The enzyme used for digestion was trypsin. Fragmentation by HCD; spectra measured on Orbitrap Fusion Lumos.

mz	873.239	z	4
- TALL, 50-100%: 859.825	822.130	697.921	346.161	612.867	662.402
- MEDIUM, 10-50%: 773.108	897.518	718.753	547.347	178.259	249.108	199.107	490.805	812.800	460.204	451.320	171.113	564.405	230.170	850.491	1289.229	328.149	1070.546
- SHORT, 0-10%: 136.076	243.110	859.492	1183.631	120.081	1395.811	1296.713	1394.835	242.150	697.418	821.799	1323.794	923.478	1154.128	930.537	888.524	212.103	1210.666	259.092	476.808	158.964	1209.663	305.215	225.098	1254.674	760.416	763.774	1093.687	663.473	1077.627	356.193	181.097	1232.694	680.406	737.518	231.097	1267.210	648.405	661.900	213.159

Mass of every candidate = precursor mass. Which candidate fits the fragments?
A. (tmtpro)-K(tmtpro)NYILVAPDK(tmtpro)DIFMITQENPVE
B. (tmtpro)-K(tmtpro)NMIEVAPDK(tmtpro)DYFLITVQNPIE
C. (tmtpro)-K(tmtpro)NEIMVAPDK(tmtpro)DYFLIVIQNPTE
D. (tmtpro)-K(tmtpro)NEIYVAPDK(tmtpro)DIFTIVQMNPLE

Answer: C

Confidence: good, 90%
Labelled peaks:
immonium F 120.081
immonium Y 136.076
VA internal 171.113
PT-H2O internal 181.097
PT internal 199.107
NP internal 212.103
IV internal 213.159
y2-H2O 231.097
IQ internal 242.150
QN internal 243.110
y2 249.108
whole tag 305.215
y3-H2O 328.149
y3 346.161
IQN internal 356.193
y4 460.204
b3²⁺ 490.805
b4²⁺ 547.347
b5²⁺ 612.867
b6²⁺ 662.402
b10³⁺ 680.406
b7²⁺ 697.921
b11³⁺ 718.753
b1 737.518
PDK(tmtpro)D internal 760.416
b12³⁺ 773.108
b13³⁺ 822.130
b14³⁺ 859.825
b15³⁺ 897.518
PDK(tmtpro)DY internal 923.478
b16³⁺ 930.537
PDK(tmtpro)DYF internal 1070.546
b11²⁺ 1077.627
b4 1093.687
b13²⁺ 1232.694
b14²⁺ 1289.229
b6 1323.794
b7 1394.835